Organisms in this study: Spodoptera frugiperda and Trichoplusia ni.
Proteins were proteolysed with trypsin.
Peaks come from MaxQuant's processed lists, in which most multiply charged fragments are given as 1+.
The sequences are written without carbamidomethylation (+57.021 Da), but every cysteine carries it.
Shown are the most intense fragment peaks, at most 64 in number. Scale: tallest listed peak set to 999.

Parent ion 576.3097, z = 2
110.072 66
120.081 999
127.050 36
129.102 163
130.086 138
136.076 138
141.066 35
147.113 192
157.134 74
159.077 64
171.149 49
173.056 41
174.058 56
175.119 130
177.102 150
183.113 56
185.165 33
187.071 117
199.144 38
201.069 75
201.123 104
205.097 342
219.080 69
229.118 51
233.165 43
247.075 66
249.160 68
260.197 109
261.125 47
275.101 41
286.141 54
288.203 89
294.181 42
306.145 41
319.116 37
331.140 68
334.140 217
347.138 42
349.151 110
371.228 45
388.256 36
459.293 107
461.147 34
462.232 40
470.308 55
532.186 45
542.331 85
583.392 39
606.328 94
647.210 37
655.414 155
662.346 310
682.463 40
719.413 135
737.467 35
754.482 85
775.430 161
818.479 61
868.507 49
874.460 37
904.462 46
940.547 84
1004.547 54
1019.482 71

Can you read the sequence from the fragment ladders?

Charge 2+ and m/z 576.3097 put the neutral mass of the precursor at 1150.605 Da.

y ladder (C-terminus first), start = water + proton (19.018):
y1 147.113: +128.095 = K
y2 260.197: +113.084 = L/I
y3 388.256: +128.059 = Q
y4 459.293: +71.037 = A
y5 606.328: +147.035 = M(+15.99)
y6 719.413: +113.085 = L/I
y7 818.479: +99.066 = V
y? 1004.547: +186.068 = a gap that may be W, or A + D, or E + G (this step gives no order)
Taking the last y ion from MH+ leaves 147.07 = F

Start at 1.007 (a proton) and follow the b series from the N-terminus:
b2 205.097: +204.090 = a gap that may be F + G (this step gives no order)
b3 334.140: +129.043 = E

Joining the ladders at b 205.097 and y 1004.547: 57.02 = G

FGEVLM[+15.9949]AQLK matches; calculated mass 1150.606 Da. These steps cannot tell L from I.

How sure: 0.99
Peak annotations: 147.113 [y1], 260.197 [y2], 388.256 [y3], 459.293 [y4], 606.328 [y5], 719.413 [y6], 818.479 [y7], 1004.547 [y9], 205.097 [b2], 334.140 [b3], 129.102 [y1-H2O], 130.086 [y1-NH3], 371.228 [y3-NH3], 542.331 [y5-CH4SO], 655.414 [y6-CH4SO], 754.482 [y7-CH4SO], 940.547 [y9-CH4SO], 177.102 [a2], 306.145 [a3], 159.077 [int. GE-CO], 187.071 [int. GE], 201.123 [int. EV-CO], 219.080 [int. M[+15.9949]A], 229.118 [int. EV], 261.125 [int. LM[+15.9949]], 286.141 [int. GEV], 347.138 [int. M[+15.9949]AQ], 120.081 [F immonium]